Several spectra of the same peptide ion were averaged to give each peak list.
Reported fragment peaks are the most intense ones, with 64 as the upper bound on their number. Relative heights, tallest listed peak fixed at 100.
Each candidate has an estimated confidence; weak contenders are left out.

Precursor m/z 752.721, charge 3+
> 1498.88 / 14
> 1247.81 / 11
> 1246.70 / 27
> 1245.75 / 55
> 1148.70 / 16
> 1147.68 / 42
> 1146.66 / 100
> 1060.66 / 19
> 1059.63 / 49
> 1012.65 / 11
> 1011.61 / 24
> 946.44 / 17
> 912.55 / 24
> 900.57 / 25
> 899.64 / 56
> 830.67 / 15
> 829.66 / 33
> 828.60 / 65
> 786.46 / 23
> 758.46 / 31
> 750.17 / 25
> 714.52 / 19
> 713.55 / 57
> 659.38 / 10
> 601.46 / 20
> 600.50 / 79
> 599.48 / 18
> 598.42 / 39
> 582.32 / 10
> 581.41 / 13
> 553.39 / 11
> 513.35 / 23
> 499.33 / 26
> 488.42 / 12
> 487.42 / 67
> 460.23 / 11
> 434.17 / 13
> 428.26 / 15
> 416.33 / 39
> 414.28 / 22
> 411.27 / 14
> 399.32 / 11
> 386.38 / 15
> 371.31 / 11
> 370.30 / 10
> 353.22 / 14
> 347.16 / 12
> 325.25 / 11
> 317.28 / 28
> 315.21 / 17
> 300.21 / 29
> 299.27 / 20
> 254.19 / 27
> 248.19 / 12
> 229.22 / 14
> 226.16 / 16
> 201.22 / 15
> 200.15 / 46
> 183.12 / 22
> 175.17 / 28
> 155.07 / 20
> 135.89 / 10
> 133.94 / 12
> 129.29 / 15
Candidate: AQVEAVC(+57.02)PGVVSC(+57.02)ADILAVAAR
P(correct): 0.99
Modifications: carbamidomethylation on C7 and carbamidomethylation on C13; Chemical formula: C95H162N28O31S2; Share of listed intensity explained: 74%; Taxon: Zea mays
Assigned peaks: y1+ = 175.17, y3+ = 317.28, y4+ = 416.33, y5+ = 487.42, y6+ = 600.50, y7+ = 713.55, y8+ = 828.60, y9+ = 899.64, y10+ = 1059.63, y11+ = 1146.66, y12+ = 1245.75, y15+ = 1498.88, y15++ = 750.17, b2+ = 200.15, b3+ = 299.27, b4+ = 428.26, b5+ = 499.33, b6+ = 598.42, b7+ = 758.46, b9+ = 912.55, b10+ = 1011.61, y2-NH3+ = 229.22, y3-NH3+ = 300.21, y4-NH3+ = 399.32, b2-NH3+ = 183.12, b4-NH3+ = 411.27, b6-NH3+ = 581.41, y5+ iso1 = 488.42, y6+ iso1 = 601.46, y7+ iso1 = 714.52, y8+ iso1 = 829.66, y9+ iso1 = 900.57, b10+ iso1 = 1012.65, y10+ iso1 = 1060.66, y11+ iso1 = 1147.68, y12+ iso1 = 1246.70

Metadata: The sample derives from Zea mays. Frag. method: HCD. Fragment tolerance: 0.5 m/z.